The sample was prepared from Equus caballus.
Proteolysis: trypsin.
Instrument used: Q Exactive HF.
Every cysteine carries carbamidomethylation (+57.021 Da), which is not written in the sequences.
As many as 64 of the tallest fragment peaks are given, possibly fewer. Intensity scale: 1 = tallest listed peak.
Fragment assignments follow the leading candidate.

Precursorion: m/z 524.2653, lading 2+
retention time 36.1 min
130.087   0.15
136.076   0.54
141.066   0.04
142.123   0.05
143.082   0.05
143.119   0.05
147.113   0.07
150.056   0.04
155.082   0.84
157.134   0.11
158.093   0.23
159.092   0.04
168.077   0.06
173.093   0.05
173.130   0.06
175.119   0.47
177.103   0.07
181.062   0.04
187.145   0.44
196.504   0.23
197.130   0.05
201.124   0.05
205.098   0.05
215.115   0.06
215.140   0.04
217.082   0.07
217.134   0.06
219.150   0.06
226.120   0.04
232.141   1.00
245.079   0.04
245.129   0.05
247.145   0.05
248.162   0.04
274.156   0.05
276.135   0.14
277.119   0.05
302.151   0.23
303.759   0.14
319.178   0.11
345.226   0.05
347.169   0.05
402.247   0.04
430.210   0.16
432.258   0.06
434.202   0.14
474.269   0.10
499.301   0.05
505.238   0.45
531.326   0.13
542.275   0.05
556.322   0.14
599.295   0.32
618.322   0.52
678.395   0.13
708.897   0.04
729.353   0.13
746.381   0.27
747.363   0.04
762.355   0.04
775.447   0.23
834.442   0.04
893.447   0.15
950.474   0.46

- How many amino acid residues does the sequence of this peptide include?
  Number of residues: 10.

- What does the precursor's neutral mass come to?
  (m/z − 1.00728) × 2 = 1046.516 Da.

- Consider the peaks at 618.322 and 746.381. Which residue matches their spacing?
  The residue mass of glutamine (Q) is 128.059, which matches the gap of 128.059.

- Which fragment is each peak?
  175.119 -> y1, 232.141 -> y2, 347.169 -> y3, 434.202 -> y4, 505.238 -> y5, 618.322 -> y6, 746.381 -> y7, 893.447 -> y8, 950.474 -> y9, 155.082 -> b2, 302.151 -> b3, 430.210 -> b4, 158.093 -> y1-17, 215.115 -> y2-17, 729.353 -> y7-17, 274.156 -> a3, 177.103 -> GF-28 internal, 205.098 -> GF internal, 276.135 -> FQ internal

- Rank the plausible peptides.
  1. PGFQLASDGR | highly likely

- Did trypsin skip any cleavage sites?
  It has none.

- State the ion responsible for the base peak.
  Ion: y2. m/z: 232.141. Corresponds to the last 2 residues (GR), charge 1+.

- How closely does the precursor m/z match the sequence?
  m/z (calc) = 524.2645; error = +1.5 ppm.

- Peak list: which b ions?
  b2, b3 and b4.